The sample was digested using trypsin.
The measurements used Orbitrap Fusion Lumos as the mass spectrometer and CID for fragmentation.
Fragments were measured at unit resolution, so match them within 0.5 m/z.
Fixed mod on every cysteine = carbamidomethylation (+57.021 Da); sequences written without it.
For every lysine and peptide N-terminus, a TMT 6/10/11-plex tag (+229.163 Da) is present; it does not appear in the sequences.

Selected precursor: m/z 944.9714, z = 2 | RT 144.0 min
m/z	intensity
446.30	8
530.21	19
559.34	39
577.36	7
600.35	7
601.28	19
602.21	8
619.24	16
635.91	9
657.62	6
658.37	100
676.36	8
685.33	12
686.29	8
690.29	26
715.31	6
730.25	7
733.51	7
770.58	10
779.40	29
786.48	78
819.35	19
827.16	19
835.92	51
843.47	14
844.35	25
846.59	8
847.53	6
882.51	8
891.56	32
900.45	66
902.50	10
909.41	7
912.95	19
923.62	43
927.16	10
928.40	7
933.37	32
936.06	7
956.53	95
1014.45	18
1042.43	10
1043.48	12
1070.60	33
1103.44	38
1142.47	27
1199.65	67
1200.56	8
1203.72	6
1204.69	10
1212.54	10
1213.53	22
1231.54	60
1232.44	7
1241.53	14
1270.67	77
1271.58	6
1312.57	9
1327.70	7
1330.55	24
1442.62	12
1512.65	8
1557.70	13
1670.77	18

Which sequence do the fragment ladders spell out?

A neutral mass of 1887.928 Da follows from the precursor at m/z 944.9714 with charge 2+.

y series read C-terminus first; origin at water plus a proton (19.018):
y 619.24: +600.22 = a gap (residues unknown)
y 690.29: +71.05 = A
y 819.35: +129.06 = E
y 933.37: +114.02 = N
y 1103.44: +170.07 = a gap that fits A + V, or G + L/I (order open)
y 1231.54: +128.10 = Q
y 1330.55: +99.01 = V
Final y -> MH+: 558.39 = a gap (residues unknown)

Start at 1.007 (a proton) and follow the b series from the N-terminus:
b2 446.30: +445.29 = a gap that fits D + T, or E + S, after taking off the terminal +229.16 (order open)
b3 559.34: +113.04 = L/I
b4 658.37: +99.03 = V
b5 786.48: +128.11 = Q
b6 843.47: +56.99 = G
b7 956.53: +113.06 = L/I
b8 1070.60: +114.07 = N
b9 1199.65: +129.05 = E
b10 1270.67: +71.02 = A
b11 1327.70: +57.03 = G
b12 1442.62: +114.92 = D
b13 1557.70: +115.08 = D
b14 1670.77: +113.07 = L/I
Delta (MH+ - H2O - last b): 200.15 = a gap that fits A + E, or L/I + S, or T + V (order open)

The steps fix [gap 445.29]LVQGLNEAGDDL[gap 200.15], where a mass stands for residues that they leave open. I and L are not distinguished.

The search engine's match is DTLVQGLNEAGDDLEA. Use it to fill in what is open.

Gap 445.29 -> (+229.16)-DT (445.238)
Gap 200.15 -> EA (200.080)
Whole peptide: calculated 1887.926 Da, measured 1887.928.

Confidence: near certain
Annotation: 446.30 b2 | 559.34 b3 | 601.28 y6-H2O | 619.24 y6 | 658.37 b4 | 690.29 y7 | 786.48 b5 | 819.35 y8 | 843.47 b6 | 933.37 y9 | 936.06 p-H2O++ | 956.53 b7 | 1070.60 b8 | 1103.44 y11 | 1199.65 b9 | 1200.56 b9 isotope | 1213.53 y12-H2O | 1231.54 y12 | 1232.44 y12 isotope | 1270.67 b10 | 1271.58 b10 isotope | 1312.57 y13-H2O | 1327.70 b11 | 1330.55 y13 | 1442.62 b12 | 1557.70 b13 | 1670.77 b14